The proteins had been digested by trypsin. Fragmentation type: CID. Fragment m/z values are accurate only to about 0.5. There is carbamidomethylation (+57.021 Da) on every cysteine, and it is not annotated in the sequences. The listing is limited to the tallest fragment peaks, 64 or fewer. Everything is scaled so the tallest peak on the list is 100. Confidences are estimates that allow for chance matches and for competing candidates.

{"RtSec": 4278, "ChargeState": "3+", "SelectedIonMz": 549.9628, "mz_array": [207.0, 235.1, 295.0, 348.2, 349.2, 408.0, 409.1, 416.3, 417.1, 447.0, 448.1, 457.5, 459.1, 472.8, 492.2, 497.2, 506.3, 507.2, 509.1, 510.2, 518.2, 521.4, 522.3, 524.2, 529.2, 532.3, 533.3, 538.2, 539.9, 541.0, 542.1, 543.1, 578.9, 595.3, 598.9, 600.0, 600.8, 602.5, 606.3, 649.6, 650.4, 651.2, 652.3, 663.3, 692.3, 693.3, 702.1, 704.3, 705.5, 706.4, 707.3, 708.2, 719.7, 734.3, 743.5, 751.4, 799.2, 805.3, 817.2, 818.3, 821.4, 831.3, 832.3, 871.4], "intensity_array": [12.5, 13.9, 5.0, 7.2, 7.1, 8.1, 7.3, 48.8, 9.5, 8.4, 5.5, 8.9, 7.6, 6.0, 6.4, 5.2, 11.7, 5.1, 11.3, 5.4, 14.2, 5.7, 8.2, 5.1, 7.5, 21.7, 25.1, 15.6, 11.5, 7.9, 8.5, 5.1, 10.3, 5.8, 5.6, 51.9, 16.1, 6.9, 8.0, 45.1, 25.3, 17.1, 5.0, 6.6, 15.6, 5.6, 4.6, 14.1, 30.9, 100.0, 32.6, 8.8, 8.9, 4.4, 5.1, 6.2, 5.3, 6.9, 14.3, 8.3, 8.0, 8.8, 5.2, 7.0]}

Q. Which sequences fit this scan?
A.
1) YTLNPDLPQFLQAK, probability 99%

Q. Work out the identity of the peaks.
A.
m/z 416.3: y7++
m/z 459.1: y4+
m/z 472.8: y8++
m/z 492.2: b4+
m/z 578.9: y10++
m/z 595.3: b10++
m/z 606.3: y5+
m/z 692.3: y12++
m/z 704.3: b6+
m/z 751.4: b13++
m/z 831.3: y7+
m/z 832.3: y7+ isotope

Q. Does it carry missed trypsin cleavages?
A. Missed cleavages: none.

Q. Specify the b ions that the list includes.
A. b4, b6, b10 and b13.